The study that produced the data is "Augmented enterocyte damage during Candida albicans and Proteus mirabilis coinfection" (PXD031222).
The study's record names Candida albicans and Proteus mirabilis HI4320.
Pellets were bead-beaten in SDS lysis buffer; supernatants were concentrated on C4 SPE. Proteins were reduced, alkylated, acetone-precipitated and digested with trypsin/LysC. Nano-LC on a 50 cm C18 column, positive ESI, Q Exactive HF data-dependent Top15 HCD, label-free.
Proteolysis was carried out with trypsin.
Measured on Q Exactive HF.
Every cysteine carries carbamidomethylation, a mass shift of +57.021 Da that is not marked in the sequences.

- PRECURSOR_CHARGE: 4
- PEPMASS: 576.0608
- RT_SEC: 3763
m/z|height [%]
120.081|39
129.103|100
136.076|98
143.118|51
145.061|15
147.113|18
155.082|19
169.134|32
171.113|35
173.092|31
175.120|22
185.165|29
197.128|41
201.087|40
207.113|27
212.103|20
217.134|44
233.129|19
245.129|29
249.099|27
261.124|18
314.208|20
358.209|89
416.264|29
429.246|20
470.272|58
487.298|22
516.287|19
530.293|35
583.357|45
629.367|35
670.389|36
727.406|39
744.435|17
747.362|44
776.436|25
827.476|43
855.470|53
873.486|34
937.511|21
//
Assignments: 129.103 = y1-H2O, 136.076 = Imm-Y, 147.113 = y1, 185.165 = a2, 583.357 = b5-H2O, 937.511 = y8
Possible identities:
- LVKPYVGGYSGKDPLDNLHTK: 60%
- anything else: 40%
Neutral mass: 2300.214 Da
Further peaks fit a co-eluting peptide: RIAELSGQPFVTAPNK, charge 3, m/z 576.65; its peaks: 358.209 = y3, 429.246 = y4, 470.272 = b4, 530.293 = y5, 670.389 = b6, 727.406 = b7, 855.470 = b8, 873.486 = y8